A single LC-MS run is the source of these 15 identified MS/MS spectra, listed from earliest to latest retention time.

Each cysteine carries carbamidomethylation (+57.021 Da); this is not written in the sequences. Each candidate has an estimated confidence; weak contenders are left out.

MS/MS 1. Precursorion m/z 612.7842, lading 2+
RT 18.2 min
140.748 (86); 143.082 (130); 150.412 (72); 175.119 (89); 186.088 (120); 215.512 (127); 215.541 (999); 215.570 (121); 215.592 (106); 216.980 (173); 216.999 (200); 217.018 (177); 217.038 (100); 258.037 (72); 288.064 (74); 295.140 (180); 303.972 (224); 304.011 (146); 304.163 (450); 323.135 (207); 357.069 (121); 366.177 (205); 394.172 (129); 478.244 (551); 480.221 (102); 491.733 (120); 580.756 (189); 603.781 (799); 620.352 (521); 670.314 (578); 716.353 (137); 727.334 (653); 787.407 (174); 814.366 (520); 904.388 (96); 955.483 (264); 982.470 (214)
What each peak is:
  175.12 y1
  304.16 y2
  670.31 y6
  727.33 y7
  814.37 y8
  982.47 y10
  491.73 y10 2+
  186.09 b2
  323.14 b4-NH3
  394.17 b5-NH3
  480.22 b6-H2O
  904.39 b11-NH3
  603.78 prec-H2O 2+
Call: QGGPASGPGPDER
Chance of being right: 99%
Modifications: none
Theoretical neutral mass: 1223.5531 Da

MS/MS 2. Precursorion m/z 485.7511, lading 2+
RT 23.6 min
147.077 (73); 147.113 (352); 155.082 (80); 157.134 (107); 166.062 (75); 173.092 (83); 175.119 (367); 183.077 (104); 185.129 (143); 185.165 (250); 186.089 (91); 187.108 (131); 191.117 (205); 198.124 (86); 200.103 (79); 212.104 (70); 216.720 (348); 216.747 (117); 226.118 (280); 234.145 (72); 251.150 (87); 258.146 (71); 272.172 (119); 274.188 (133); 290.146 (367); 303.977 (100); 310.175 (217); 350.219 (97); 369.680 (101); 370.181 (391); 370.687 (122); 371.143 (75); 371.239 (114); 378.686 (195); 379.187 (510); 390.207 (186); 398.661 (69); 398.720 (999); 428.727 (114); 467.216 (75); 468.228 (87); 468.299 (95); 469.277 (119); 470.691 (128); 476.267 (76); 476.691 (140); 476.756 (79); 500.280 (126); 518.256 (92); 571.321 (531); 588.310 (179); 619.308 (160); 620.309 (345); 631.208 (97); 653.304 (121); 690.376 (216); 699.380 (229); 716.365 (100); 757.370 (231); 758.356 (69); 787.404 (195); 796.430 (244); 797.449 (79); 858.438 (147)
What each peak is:
  175.12 y1
  272.17 y2
  371.24 y3
  500.28 y4
  571.32 y5
  699.38 y6
  796.43 y7
  398.72 y7 2+
  390.21 y7-NH3 2+
  147.08 a2
Call: SSPQAEVPR
Chance of being right: 99%
Modifications: none
Theoretical neutral mass: 969.4880 Da

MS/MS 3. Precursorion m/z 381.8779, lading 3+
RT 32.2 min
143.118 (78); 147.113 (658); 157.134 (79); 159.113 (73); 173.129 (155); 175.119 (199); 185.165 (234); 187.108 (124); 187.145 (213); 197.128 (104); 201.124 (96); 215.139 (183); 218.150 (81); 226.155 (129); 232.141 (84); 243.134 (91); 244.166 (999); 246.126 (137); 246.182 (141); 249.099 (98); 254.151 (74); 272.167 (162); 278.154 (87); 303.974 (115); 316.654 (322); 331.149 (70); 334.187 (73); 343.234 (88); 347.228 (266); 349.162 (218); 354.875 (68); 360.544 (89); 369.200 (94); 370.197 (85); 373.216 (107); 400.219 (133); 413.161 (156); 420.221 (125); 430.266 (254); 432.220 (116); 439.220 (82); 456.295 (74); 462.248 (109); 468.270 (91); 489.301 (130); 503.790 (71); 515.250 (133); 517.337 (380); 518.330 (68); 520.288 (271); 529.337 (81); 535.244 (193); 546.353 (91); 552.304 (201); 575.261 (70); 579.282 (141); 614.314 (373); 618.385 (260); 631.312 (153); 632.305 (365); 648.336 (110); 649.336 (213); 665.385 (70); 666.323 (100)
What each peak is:
  147.11 y1
  246.18 y2
  347.23 y3
  517.34 y5
  618.39 y6
  413.16 b3
  349.16 b3-CH4SO
  462.25 b4-CH4SO
  360.54 prec-CH4SO 3+
Call: M(+15.99)QHITGLTVK
Chance of being right: 99%
Modifications: oxidation on M1
Theoretical neutral mass: 1142.6118 Da
Probably co-isolated: VKGDVDVSVPK/3 at m/z 381.55, with y2 244.17, y3 343.23, b4 400.22, y4 430.27, y5 529.34, b6 614.31

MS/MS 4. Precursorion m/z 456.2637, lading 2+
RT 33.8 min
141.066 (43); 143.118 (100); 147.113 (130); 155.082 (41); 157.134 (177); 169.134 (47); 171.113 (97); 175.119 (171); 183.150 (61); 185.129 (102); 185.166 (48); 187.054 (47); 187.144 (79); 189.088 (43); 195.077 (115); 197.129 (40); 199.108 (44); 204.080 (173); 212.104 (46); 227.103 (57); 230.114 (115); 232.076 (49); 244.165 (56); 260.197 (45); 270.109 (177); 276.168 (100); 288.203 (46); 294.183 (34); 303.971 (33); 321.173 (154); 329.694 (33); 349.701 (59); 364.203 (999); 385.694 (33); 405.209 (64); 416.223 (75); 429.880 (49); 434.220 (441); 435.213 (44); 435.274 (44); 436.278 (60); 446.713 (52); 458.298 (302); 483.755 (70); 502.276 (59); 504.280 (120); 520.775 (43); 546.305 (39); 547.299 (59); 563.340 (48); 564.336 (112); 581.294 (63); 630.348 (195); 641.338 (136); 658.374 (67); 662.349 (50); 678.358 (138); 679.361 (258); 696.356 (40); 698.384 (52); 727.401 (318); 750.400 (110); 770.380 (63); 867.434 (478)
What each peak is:
  147.11 y1
  260.20 y2
  458.30 y4
  630.35 y6
  727.40 y7
  364.20 y7 2+
  185.13 b2
  157.13 a2
  270.11 internal PGD
  581.29 internal PGDPTL
Call: LAPGDPTLK
Chance of being right: 99%
Modifications: none
Theoretical neutral mass: 910.5124 Da
Probably co-isolated: TQGLVPEHVETR/3 at m/z 455.91, with y1 175.12, b2 230.11, y2 276.17, y3 405.21, y4 504.28, y5 641.34, y6 770.38, y7 867.43

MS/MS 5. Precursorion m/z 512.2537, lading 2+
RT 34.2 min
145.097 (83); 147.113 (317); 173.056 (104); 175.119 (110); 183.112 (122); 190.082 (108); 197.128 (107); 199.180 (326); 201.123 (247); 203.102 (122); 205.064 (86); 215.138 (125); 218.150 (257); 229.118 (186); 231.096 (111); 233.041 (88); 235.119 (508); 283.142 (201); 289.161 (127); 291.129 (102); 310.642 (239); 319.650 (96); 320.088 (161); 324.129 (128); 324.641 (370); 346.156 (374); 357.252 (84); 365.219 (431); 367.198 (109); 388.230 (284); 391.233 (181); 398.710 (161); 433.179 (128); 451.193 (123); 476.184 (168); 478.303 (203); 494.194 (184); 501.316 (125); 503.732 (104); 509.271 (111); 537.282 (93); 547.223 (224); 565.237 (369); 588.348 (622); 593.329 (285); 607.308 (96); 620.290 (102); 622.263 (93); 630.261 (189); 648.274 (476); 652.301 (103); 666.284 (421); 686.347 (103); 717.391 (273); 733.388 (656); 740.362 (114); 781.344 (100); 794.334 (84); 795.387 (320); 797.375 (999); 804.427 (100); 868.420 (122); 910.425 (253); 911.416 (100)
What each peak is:
  147.11 y1
  391.23 y3
  607.31 y5
  795.39 y7
  229.12 b2
  201.12 a2
Call: LDSTSEPFK
Chance of being right: 90%
Modifications: none
Theoretical neutral mass: 1022.4920 Da
Probably co-isolated: HPESNTAGM(+15.99)DIFAK/3 at m/z 511.91, with y2 218.15, b2 235.12, y3 365.22, b4 451.19, y4 478.30, b5 565.24, y5 593.33, b6 666.28, y6 740.36, y8 868.42

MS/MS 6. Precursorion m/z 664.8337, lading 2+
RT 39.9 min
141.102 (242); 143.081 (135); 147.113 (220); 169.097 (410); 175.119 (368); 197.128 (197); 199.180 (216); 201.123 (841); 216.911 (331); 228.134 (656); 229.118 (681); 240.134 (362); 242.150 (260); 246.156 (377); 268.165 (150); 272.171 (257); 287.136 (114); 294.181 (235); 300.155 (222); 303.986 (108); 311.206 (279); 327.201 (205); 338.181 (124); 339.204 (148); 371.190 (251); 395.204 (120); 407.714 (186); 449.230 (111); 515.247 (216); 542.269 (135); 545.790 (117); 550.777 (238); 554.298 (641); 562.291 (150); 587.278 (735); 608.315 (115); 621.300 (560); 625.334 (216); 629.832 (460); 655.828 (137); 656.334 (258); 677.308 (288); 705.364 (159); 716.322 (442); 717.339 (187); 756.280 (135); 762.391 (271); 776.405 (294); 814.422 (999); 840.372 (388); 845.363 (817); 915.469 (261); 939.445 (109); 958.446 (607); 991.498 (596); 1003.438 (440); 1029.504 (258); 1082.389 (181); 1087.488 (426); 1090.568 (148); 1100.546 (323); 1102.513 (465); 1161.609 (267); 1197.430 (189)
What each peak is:
  175.12 y1
  338.18 y2
  814.42 y6
  407.71 y6 2+
  915.47 y7
  1029.50 y8
  1100.55 y9
  550.78 y9 2+
  229.12 b2
  300.16 b3
  515.25 b5
  449.23 y7-H2O 2+
  542.27 y9-NH3 2+
  201.12 a2
  655.83 prec-H2O 2+
  287.14 internal ANT
Call: DIANTPHELYR
Chance of being right: 99%
Modifications: none
Theoretical neutral mass: 1327.6521 Da

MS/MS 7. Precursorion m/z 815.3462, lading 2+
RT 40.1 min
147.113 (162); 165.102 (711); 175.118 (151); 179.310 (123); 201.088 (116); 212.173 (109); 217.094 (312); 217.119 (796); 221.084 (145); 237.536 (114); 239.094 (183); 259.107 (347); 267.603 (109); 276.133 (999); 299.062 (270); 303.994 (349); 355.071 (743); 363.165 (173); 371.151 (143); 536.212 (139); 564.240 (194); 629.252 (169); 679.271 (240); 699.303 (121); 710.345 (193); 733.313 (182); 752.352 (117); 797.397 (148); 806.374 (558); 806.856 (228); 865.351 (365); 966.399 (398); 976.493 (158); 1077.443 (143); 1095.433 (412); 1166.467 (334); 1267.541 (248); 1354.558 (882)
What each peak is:
  147.11 y1
  564.24 y4
  679.27 y5
  865.35 y6
  966.40 y7
  1095.43 y8
  1166.47 y9
  1267.54 y10
  276.13 b2
  363.17 b3
  1354.56 b11
  1077.44 y8-H2O
  733.31 y12-NH3 2+
  259.11 b2-NH3
  201.09 internal AE
Call: FQSTAETWDQCEK
Chance of being right: 99%
Modifications: only the fixed ones
Theoretical neutral mass: 1628.6777 Da

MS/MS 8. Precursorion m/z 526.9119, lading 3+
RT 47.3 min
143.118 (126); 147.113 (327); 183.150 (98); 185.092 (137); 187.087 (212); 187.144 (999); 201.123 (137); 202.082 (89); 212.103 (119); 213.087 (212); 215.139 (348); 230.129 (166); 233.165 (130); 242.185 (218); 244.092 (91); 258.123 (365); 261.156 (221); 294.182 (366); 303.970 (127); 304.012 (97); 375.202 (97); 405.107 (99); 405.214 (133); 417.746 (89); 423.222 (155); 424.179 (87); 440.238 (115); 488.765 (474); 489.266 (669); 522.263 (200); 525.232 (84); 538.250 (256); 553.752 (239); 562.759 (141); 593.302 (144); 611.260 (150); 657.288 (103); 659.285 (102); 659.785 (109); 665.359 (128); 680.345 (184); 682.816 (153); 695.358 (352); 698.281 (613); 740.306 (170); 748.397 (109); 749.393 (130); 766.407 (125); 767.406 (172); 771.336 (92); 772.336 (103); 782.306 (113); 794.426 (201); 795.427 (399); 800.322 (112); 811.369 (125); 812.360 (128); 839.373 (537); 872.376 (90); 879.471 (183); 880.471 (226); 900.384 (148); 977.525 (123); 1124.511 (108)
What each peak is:
  147.11 y1
  261.16 y2
  375.20 y3
  522.26 y4
  593.30 y5
  680.35 y6
  800.32 b7
  659.79 b12 2+
  782.31 b7-H2O
Call: DM(+15.99)EHALSVSAFNNK
Chance of being right: 90%
Modifications: oxidation on M2
Theoretical neutral mass: 1577.7144 Da

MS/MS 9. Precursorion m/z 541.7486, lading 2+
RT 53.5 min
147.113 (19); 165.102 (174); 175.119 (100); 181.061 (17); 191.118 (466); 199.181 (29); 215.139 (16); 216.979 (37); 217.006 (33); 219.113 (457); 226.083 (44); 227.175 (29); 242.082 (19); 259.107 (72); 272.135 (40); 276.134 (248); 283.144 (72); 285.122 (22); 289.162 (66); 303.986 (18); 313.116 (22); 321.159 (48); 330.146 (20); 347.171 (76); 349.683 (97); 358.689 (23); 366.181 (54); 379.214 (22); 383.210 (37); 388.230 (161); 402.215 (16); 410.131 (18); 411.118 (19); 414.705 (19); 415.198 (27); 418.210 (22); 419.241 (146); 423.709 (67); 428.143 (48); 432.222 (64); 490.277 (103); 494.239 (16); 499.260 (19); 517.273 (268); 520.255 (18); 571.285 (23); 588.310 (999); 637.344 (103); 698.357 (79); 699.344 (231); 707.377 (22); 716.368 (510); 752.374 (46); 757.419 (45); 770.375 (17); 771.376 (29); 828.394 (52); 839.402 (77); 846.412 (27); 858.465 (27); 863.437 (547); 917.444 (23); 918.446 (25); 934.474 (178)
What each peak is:
  175.12 y1
  419.24 y3
  490.28 y4
  637.34 y5
  752.37 y6
  839.40 y7
  402.22 y3-NH3
  226.08 b2-H2O
  313.12 b3-H2O
  428.14 b4-H2O
Call: ENSDFAPFR
Chance of being right: 90%
Modifications: none
Theoretical neutral mass: 1081.4829 Da
Probably co-isolated: FAFQAEVNR/2 at m/z 541.27, with b2 219.11, y2 289.16, b3 366.18, y3 388.23, b4 494.24, y4 517.27, y5 588.31, y6 716.37, y7 863.44, y8 934.47

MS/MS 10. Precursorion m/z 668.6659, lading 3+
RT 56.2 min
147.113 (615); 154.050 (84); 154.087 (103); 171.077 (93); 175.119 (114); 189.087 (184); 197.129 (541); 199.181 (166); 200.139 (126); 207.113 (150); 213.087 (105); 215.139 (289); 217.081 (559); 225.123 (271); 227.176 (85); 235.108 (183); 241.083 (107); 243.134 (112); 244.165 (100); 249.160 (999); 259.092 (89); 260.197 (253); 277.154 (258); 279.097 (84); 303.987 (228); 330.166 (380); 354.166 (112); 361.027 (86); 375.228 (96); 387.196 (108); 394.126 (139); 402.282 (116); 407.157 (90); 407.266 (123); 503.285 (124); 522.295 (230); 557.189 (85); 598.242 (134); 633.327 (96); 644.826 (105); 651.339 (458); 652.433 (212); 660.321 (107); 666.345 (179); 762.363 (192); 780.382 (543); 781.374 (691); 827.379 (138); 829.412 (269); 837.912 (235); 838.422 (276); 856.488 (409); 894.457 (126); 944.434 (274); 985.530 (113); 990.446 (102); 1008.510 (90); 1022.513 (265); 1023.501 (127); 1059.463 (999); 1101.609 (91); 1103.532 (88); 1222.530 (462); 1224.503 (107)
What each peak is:
  147.11 y1
  402.28 y3
  856.49 y7
  985.53 y8
  644.83 y11 2+
  781.37 y14 2+
  837.91 y15 2+
  894.46 y16 2+
  217.08 b2
  330.17 b3
  189.09 a2
Call: SELLGTDSSEEPELDVRK
Chance of being right: 90%
Modifications: none
Theoretical neutral mass: 2002.9695 Da
Probably co-isolated: IYDDYYQDLK/2 at m/z 668.31, with y2 260.20, b2 277.15, y4 503.29, y5 666.35, y6 829.41, y7 944.43, y8 1059.46, y9 1222.53

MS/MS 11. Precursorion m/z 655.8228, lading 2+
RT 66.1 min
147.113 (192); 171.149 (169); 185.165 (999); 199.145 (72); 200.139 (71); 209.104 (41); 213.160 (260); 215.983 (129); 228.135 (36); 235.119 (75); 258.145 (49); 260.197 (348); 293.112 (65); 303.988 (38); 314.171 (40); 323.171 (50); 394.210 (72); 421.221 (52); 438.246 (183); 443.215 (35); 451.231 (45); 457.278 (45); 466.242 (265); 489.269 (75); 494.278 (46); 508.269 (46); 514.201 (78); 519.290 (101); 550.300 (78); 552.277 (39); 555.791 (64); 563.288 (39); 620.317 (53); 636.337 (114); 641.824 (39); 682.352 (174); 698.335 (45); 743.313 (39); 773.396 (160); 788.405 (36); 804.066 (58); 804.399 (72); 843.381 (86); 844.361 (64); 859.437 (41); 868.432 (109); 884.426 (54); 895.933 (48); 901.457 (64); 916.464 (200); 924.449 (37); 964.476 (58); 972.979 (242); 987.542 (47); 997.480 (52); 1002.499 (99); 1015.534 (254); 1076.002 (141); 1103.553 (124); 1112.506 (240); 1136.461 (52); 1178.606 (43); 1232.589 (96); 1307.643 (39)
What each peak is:
  519.29 y5
  682.35 y6
  868.43 y7
  997.48 y8
  1112.51 y9
  199.15 b2
  314.17 b3
  443.22 b4
  171.15 a2
Call: VVDEWYSLSGR
Chance of being right: 90%
Modifications: none
Theoretical neutral mass: 1309.6303 Da
Probably co-isolated: LVSGIAHPGPAAGVYETTQHFNDIK/4 at m/z 656.34, with y1 147.11, b2 213.16, y2 260.20, y4 489.27, y5 636.34, y6 773.40, y7 901.46, y8 1002.50, y9 1103.55, y10 1232.59

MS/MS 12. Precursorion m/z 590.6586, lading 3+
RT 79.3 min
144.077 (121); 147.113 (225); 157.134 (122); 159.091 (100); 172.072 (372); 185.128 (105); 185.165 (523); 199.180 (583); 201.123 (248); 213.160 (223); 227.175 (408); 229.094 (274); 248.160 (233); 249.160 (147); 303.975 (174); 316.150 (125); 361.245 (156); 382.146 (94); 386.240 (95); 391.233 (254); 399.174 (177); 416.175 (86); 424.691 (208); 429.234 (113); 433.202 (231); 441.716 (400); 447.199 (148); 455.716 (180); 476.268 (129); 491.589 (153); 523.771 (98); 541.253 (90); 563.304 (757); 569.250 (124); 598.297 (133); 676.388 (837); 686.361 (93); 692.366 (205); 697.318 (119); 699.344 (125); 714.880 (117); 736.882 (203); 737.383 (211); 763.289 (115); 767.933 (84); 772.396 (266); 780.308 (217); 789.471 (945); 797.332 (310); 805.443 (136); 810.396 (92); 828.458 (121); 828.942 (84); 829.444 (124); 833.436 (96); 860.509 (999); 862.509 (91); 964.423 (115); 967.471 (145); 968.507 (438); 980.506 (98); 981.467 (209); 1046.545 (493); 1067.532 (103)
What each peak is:
  598.30 y4
  699.34 y5
  1046.55 y8
  523.77 y8 2+
  736.88 y12 2+
  491.59 y12 3+
  772.40 y13 2+
  828.94 y14 2+
  227.18 b2
  199.18 a2
  737.38 y12 2+ 13C
  829.44 y14 2+ 13C
Call: IIAPESLPHLTPYYR
Chance of being right: 90%
Modifications: none
Theoretical neutral mass: 1768.9512 Da
Probably co-isolated: NGGLGHM(+15.99)NIALLSDLTK/3 at m/z 590.65, with y1 147.11, b2 172.07, b3 229.09, y2 248.16, y3 361.25, y4 476.27, y5 563.30, y6 676.39, y7 789.47, b8 797.33, y8 860.51

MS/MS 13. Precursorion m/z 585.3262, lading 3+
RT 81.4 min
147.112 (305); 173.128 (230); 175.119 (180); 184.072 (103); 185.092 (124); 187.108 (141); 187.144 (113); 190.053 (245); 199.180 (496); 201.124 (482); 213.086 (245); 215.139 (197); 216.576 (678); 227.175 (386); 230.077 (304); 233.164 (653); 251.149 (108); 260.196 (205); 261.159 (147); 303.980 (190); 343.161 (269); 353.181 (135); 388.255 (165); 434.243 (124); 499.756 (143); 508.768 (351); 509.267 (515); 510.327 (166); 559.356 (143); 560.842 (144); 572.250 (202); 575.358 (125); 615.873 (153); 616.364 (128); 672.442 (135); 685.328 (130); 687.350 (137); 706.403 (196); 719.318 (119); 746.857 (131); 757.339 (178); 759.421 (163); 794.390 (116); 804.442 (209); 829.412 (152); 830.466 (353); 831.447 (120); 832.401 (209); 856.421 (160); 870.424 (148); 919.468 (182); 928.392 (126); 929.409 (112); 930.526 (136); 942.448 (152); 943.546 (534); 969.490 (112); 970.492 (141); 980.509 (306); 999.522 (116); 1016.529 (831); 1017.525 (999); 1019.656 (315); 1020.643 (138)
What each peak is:
  175.12 y1
  559.36 y5
  672.44 y6
  510.33 y9 2+
  560.84 y10 2+
  706.40 y12 2+
  230.08 b2
  343.16 b3
  615.87 y11-H2O 2+
  616.36 y11-NH3 2+
Call: NDLYQTPLHLAVITR
Chance of being right: 90%
Modifications: none
Theoretical neutral mass: 1752.9523 Da
Probably co-isolated: ILLAELEQLK/2 at m/z 585.36, with y1 147.11, b2 227.18, y2 260.20, y3 388.26, y6 759.42, y7 830.47, y8 943.55

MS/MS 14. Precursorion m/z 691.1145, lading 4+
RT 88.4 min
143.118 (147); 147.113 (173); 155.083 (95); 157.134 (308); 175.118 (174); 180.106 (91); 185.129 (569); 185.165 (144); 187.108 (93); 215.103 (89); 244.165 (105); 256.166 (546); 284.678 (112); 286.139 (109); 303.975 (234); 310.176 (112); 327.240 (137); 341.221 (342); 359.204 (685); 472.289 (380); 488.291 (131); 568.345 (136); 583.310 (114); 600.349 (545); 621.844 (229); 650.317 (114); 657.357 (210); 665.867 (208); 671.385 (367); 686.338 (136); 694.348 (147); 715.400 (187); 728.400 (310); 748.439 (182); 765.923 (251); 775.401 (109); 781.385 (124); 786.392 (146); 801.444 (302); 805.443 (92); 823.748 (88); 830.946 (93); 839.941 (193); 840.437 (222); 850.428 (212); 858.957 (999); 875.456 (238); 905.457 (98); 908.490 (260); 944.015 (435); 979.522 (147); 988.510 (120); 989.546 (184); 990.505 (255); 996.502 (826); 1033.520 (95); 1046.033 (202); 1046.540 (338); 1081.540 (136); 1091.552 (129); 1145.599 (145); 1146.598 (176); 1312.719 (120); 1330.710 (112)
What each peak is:
  175.12 y1
  359.20 y3
  180.11 y3 2+
  472.29 y4
  600.35 y5
  671.39 y6
  839.94 b14 2+
  996.50 b17 2+
  1046.03 b18 2+
  1081.54 b19 2+
  1145.60 b20 2+
  944.02 y17-H2O 2+
  286.14 internal DVA
  840.44 b14 2+ 13C
  1046.54 b18 2+ 13C
Call: LDLERETIELVHTEPTDVAQLPSR
Chance of being right: 90%
Modifications: none
Theoretical neutral mass: 2760.4294 Da
Probably co-isolated: VDGHTLASSNTDFAFSLYK/3 at m/z 691.67, with y1 147.11, b2 215.10, y2 310.18, y5 657.36, b7 694.35, y6 728.40, b8 781.39

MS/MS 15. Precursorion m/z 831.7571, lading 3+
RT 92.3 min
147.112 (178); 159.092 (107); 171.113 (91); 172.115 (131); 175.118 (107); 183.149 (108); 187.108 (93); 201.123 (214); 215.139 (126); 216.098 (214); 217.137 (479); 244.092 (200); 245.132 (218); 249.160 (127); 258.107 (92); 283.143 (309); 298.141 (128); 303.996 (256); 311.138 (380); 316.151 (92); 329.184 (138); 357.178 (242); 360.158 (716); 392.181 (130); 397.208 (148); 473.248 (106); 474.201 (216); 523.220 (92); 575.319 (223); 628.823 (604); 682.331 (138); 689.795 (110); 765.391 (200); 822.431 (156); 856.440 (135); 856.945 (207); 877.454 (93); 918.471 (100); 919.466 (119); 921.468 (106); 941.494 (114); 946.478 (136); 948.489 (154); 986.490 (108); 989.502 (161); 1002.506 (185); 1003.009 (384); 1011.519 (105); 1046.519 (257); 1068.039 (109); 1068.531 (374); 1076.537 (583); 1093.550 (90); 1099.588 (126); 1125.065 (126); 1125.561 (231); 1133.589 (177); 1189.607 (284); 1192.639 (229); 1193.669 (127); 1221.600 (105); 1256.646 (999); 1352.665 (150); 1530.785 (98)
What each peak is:
  147.11 y1
  575.32 y5
  1046.52 y9
  1256.65 y11
  628.82 y11 2+
  765.39 y14 2+
  1125.07 y20 2+
  245.13 b2
  360.16 b3
  473.25 b4
  1192.64 y11-CH4SO
  877.45 y16-NH3 2+
  1002.51 y18-NH3 2+
  946.48 b8-H2O
  217.14 a2
  329.18 internal SQI
  392.18 internal DLY
  682.33 internal PIGYNH
  1003.01 y18-NH3 2+ 13C
  1125.56 y20 2+ 13C
Call: MLDLYSQISSVPIGYNHPALM(+15.99)K
Chance of being right: 90%
Modifications: oxidation on M21
Theoretical neutral mass: 2492.2444 Da

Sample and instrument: Sample species: Bos taurus. Holstein bull calves were fed a high or moderate plane of nutrition for the first 12 weeks of life. Testes parenchyma proteomes were compared to see how early life nutrition affects testicular development. enzyme=trypsin. The instrument was Q Exactive, and the fragmentation method was HCD.